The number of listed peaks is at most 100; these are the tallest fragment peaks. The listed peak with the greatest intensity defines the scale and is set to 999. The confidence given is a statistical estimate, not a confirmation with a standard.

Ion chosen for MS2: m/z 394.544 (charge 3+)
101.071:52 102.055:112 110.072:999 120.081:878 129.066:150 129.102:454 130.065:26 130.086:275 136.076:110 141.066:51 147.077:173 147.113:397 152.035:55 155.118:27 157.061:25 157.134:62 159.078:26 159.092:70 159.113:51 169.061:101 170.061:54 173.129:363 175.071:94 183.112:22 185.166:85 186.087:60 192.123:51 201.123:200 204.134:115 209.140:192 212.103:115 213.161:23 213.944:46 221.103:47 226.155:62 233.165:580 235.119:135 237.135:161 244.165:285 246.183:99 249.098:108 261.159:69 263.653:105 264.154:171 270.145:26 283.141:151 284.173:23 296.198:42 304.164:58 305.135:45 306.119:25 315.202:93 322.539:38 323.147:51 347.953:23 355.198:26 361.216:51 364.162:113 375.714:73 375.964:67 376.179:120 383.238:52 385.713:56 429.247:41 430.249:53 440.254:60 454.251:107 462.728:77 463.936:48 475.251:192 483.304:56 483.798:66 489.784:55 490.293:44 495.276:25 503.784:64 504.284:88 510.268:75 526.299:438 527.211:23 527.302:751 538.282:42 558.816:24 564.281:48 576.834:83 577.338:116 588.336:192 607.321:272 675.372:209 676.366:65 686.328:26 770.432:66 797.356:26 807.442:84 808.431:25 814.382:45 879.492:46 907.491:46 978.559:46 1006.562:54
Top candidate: SSSLSIPHEPK (secure, 99%)
Chemical formula: C51H84N14O18 | Explained intensity: 30% | Bond coverage: 6 of 10 | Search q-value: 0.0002 | Protein: SH3 and multiple ankyrin repeat domains protein 3 (Shank3, Q4ACU6) | Residues: 1611-1621 | Protein's organism: Mus musculus | Precursor neutral mass: 1180.610 Da
Identified fragments: 102.055 is E immonium | 110.072 is H immonium | 129.102 is y(1)-18 | 130.086 is y(1)-17 | 147.077 is a(2) | 147.113 is y(1) | 157.061 is b(2)-18 | 175.071 is b(2) | 226.155 is y(2)-18 | 244.165 is y(2) | 304.164 is y(5)^2+ | 355.198 is y(3)-18 | 364.162 is int. PHE | 495.276 is y(9)-18^2+ | 504.284 is y(9)^2+ | 510.268 is y(4) | 607.321 is y(5) | 807.442 is y(7)

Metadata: Species of origin: Mus musculus. Experimental condition: strain: C57BL/10J; extract: SDS lysate, MED FASP LysC and trypsin digest. The digestion used trypsin. MS/MS on Q Exactive HF, fragmentation by HCD.